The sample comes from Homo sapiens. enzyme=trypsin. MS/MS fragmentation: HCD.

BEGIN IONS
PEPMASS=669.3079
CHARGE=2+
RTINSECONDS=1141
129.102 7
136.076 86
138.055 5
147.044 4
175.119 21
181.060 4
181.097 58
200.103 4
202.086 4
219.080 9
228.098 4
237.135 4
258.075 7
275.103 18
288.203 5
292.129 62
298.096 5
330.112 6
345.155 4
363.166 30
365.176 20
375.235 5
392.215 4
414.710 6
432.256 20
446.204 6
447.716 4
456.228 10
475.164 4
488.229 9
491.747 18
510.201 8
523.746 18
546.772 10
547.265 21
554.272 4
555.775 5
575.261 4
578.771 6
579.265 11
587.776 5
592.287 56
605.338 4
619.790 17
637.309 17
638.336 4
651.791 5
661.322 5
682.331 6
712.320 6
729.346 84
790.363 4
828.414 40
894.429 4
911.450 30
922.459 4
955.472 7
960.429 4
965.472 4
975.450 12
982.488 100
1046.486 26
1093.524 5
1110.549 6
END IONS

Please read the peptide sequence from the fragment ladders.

The precursor has m/z 669.3079 and charge 2+, which gives a neutral mass of 1336.601 Da.

y ladder from the C-terminus, baseline water + proton = 19.018:
y1 175.119: +156.101 = R
y2 288.203: +113.084 = L/I
y3 375.235: +87.032 = S
y4 432.256: +57.021 = G
y5 592.287: +160.031 = C(+57.02)
y6 729.346: +137.059 = H
y7 828.414: +99.068 = V
y8 975.450: +147.036 = M(+15.99)
y9 1046.486: +71.036 = A
MH+ minus the last y ion: 291.12 = maybe Q + Y; order not shown

From a start of one proton (1.007), the b ions read from the N-terminal end:
b2 292.129: +291.122 = maybe Q + Y; order not shown
b3 363.166: +71.037 = A
b4 510.201: +147.035 = M(+15.99)

Together the steps give [gap 291.122]AM(+15.99)VHC(+57.02)GSLR, with each open stretch written as its mass. L is written for L/I.

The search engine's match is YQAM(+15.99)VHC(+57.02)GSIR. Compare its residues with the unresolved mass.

Gap 291.122 -> YQ (291.122)
Calculated mass 1336.602 Da; observed 1336.601 Da.

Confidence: confident
Marked peaks:
175.119	y(1)
288.203	y(2)
375.235	y(3)
432.256	y(4)
592.287	y(5)
729.346	y(6)
365.176	y(6)²⁺
828.414	y(7)
414.710	y(7)²⁺
975.450	y(8)
488.229	y(8)²⁺
1046.486	y(9)
523.746	y(9)²⁺
587.776	y(10)²⁺
292.129	b(2)
363.166	b(3)
510.201	b(4)
575.261	y(5)-NH3
712.320	y(6)-NH3
911.450	y(8)-CH4SO
456.228	y(8)-CH4SO²⁺
982.488	y(9)-CH4SO
491.747	y(9)-CH4SO²⁺
1110.549	y(10)-CH4SO
555.775	y(10)-CH4SO²⁺
578.771	y(10)-H2O²⁺
579.265	y(10)-NH3²⁺
275.103	b(2)-NH3
345.155	b(3)-H2O
446.204	b(4)-CH4SO
682.331	b(6)-CH4SO
637.309	prec-CH4SO²⁺
200.103	int QA
219.080	int AM(+15.99)
237.135	int VH
298.096	int HC(+57.02)
136.076	Y immonium